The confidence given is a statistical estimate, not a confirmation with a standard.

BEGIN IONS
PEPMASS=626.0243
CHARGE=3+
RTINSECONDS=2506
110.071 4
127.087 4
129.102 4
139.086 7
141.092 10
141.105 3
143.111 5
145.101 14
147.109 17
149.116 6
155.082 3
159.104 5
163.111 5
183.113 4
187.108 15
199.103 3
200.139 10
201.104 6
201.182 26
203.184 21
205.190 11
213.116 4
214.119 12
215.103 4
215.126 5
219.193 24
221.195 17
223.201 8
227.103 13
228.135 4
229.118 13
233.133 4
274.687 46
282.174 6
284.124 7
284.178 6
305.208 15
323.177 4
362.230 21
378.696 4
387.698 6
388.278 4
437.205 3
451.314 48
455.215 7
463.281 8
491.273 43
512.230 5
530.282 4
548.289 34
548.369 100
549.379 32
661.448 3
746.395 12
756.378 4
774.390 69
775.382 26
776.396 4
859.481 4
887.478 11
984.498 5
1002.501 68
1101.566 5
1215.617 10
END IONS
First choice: (itraq8)-GEGPELDVNLPK(itraq8)
Confidence: secure
Lower-ranked matches: n/a
Explained intensity: 65%
Bond coverage: 10 of 11
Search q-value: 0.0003
Precursor neutral mass: 1875.051 Da
Ion assignments: 127.087 [internal-GP-CO] | 155.082 [internal-GP] | 187.108 [internal-DV-CO] | 200.139 [internal-NL-CO] | 214.119 [internal-VN] | 215.103 [internal-DV] | 227.103 [internal-PE] | 228.135 [internal-NL] | 229.118 [internal-LD] | 274.687 [y2++] | 284.124 [internal-EGP] | 305.208 [whole tag] | 362.230 [b1] | 451.314 [y1] | 463.281 [a2] | 491.273 [b2] | 530.282 [b3-H2O] | 548.289 [b3] | 548.369 [y2] | 661.448 [y3] | 746.395 [a5] | 756.378 [b5-H2O] | 774.390 [b5] | 859.481 [a6] | 887.478 [b6] | 984.498 [b7-H2O] | 1002.501 [b7] | 1101.566 [b8] | 1215.617 [b9]

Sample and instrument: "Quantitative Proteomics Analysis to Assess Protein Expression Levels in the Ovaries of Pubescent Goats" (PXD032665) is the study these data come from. The sample was taken from Capra hircus. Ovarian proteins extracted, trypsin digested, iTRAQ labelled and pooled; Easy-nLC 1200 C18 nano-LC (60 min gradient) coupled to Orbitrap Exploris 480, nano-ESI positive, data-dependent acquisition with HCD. Conditions of this sample: strain: Anhui white goat; material: ovary; itraq mix: prepubertal and pubertal ovaries. The proteins had been digested by trypsin.